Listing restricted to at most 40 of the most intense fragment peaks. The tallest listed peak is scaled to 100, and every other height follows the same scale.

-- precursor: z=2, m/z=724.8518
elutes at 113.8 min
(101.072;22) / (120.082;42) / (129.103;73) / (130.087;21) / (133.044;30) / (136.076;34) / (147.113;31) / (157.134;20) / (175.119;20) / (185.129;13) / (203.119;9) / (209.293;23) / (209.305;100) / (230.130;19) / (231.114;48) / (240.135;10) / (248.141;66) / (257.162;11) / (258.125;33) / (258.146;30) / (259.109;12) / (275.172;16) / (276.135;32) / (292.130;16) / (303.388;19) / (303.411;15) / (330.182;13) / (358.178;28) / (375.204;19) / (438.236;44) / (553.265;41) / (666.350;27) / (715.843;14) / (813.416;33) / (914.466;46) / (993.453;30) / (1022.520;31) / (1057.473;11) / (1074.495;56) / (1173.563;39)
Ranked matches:
- QFVC(cam)TFLDYQK (99%)
Mods: carbamidomethylation on C4
Monoisotopic mass: 1447.6806 Da
Mass error: +5.8 ppm
Bonds covered: 9 of 10
Residues whose order the peaks leave open: Q1-F2
Assigned peaks:
(101.072;22) a1 / (120.082;42) immonium F / (129.103;73) y1-18 / (130.087;21) y1-17 / (133.044;30) immonium C(cam) / (136.076;34) immonium Y / (147.113;31) y1 / (157.134;20) ? / (175.119;20) ? / (185.129;13) ? / (203.119;9) ? / (209.293;23) ? / (209.305;100) ? / (230.130;19) ? / (231.114;48) ? / (240.135;10) ? / (248.141;66) a2 / (257.162;11) y2-18 / (258.125;33) b2-18 / (258.146;30) y2-17 / (259.109;12) b2-17 / (275.172;16) y2 / (276.135;32) b2 / (292.130;16) int(YQ) / (303.388;19) ? / (303.411;15) ? / (330.182;13) ? / (358.178;28) b3-17 / (375.204;19) b3 / (438.236;44) y3 / (553.265;41) y4 / (666.350;27) y5 / (715.843;14) precursor-18(2+) / (813.416;33) y6 / (914.466;46) y7 / (993.453;30) b8-18 / (1022.520;31) ? / (1057.473;11) y8-17 / (1074.495;56) y8 / (1173.563;39) y9

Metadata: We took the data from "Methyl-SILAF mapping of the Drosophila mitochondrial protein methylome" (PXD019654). The sample was taken from Drosophila melanogaster. The peptides come from proteins digested with trypsin. Fragment ions were generated by HCD.